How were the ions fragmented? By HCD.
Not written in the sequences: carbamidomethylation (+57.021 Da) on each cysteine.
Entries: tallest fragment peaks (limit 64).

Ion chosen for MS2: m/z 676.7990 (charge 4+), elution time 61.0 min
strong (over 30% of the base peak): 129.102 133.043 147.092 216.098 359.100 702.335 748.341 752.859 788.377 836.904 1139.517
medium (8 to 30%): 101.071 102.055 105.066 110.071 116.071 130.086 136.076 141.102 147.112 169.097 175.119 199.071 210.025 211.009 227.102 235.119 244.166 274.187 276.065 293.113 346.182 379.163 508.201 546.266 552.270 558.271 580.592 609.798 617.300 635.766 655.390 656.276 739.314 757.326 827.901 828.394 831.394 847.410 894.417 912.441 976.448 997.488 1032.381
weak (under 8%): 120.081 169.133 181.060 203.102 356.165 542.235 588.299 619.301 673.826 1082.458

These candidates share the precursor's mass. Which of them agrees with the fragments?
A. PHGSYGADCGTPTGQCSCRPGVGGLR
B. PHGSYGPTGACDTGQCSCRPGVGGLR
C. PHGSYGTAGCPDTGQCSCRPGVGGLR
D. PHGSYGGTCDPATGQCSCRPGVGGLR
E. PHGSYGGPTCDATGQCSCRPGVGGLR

Pick D, PHGSYGGTCDPATGQCSCRPGVGGLR. Matched b and y ions stand at 8 for A, 8 for B, 8 for C, 16 for D and 11 for E.

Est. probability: 0.99
Fragment annotation: 101.071 = imm. Q | 110.071 = imm. H | 133.043 = imm. C(cam) | 136.076 = imm. Y | 175.119 = y1 | 216.098 = int GGT | 235.119 = b2 | 379.163 = b8^2 | 542.235 = b5 | 558.271 = y16^3 | 609.798 = y11^2 | 655.390 = y7 | 656.276 = b7 | 673.826 = y12^2 | 702.335 = y13^2 | 739.314 = b8-H2O | 752.859 = y14^2 | 757.326 = b8 | 788.377 = y15^2 | 827.901 = y16-H2O^2 | 828.394 = y16-NH3^2 | 836.904 = y16^2 | 894.417 = y17^2 | 1032.381 = b10